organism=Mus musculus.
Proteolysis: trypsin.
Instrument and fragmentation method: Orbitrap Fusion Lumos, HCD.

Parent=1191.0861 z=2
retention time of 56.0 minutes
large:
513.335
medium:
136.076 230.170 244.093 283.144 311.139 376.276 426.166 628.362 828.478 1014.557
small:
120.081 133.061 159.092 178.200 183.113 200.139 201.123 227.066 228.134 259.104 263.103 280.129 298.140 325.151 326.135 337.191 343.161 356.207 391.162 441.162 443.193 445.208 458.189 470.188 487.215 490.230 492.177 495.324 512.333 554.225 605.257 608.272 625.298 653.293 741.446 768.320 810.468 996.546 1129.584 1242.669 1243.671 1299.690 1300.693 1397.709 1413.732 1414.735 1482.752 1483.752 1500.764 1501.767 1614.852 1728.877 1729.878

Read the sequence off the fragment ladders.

The neutral mass is 2380.158 Da for the 2+ precursor at m/z 1191.0861.

y fragments, read from the C-terminus, starting with one water and one proton (19.018):
y1 376.276: +357.258 = K(+229.16)
y2 513.335: +137.059 = H
y3 628.362: +115.027 = D
y4 741.446: +113.084 = L/I
y5 828.478: +87.032 = S
y6 1014.557: +186.079 = W
y7 1129.584: +115.027 = D
y8 1242.669: +113.085 = L/I
y9 1299.690: +57.021 = G
y10 1413.732: +114.042 = N
y11 1500.764: +87.032 = S
y13 1728.877: +228.113 = maybe D + L/I, or E + V, or M + P; order not shown
Delta mass, final y ion to intact peptide (MH+): 652.29 = an open gap

b series (read from the N-terminus; start 1.007, a proton):
b2 311.139: +310.132 = maybe F + Y; order not shown
b3 426.166: +115.027 = D
b4 554.225: +128.059 = Q
b5 653.293: +99.068 = V
b6 768.320: +115.027 = D

Joining the ladders at b 768.320 and y 1500.764: 113.09 = L/I

These steps get as far as [310.132 Da]DQVDLSNGLDWSLDHK[TMT6plex], leaving the gaps open. L stands for leucine or isoleucine, which have the same mass.

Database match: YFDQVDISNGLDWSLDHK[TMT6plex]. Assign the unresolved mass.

Gap 310.132 -> YF (310.132)
The peptide's calculated mass is 2380.154 Da.

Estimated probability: 99%
Explained peaks:
120.081: imm. F
136.076: imm. Y
159.092: imm. W
183.113: IS-H2O internal
200.139: QV-CO internal
201.123: IS internal
228.134: QV internal
230.170: tag ion
244.093: DQ internal
259.104: SNG internal
263.103: FD internal
283.144: a2
311.139: b2
343.161: DQV internal
376.276: y1
391.162: FDQ internal
426.166: b3
458.189: DQVD internal
490.230: FDQV internal
495.324: y2-H2O
513.335: y2
554.225: b4
625.298: a5
628.362: y3
653.293: b5
741.446: y4
768.320: b6
810.468: y5-H2O
828.478: y5
996.546: y6-H2O
1014.557: y6
1129.584: y7
1242.669: y8
1243.671: y8 iso1
1299.690: y9
1300.693: y9 iso1
1413.732: y10
1414.735: y10 iso1
1482.752: y11-H2O
1483.752: y11-NH3
1500.764: y11
1501.767: y11 iso1
1728.877: y13
1729.878: y13 iso1